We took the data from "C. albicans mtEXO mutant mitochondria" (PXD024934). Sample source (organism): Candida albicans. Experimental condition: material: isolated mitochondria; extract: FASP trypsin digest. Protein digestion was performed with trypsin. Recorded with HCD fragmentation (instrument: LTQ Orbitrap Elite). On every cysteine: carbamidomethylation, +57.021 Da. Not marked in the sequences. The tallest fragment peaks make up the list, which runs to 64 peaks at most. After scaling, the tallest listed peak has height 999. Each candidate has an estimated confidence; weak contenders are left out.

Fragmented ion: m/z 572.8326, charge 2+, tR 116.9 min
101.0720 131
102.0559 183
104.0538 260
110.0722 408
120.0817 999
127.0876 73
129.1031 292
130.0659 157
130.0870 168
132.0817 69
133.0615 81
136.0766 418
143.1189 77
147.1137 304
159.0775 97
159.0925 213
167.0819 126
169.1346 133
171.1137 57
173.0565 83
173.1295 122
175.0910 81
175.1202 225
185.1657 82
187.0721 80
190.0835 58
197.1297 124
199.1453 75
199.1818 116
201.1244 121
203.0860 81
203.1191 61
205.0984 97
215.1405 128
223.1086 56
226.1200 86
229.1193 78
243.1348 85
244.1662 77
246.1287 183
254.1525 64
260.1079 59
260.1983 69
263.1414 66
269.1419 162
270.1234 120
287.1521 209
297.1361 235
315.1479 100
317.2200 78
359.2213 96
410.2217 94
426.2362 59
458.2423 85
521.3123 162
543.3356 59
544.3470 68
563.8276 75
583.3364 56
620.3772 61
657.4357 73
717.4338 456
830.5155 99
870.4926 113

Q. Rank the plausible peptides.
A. QWIPVGFGIK
How sure: 0.99

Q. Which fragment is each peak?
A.
101.0720: a1
120.0817: Imm-F
129.1031: y1-H2O
130.0870: y1-NH3
147.1137: y1
159.0925: Imm-W
254.1525: int. PVG
260.1983: y2
287.1521: a2
297.1361: b2-H2O
315.1479: b2
317.2200: y3
359.2213: y7^2
410.2217: b3-H2O
458.2423: int. PVGFG
521.3123: y5
563.8276: parent-H2O^2
620.3772: y6
717.4338: y7
830.5155: y8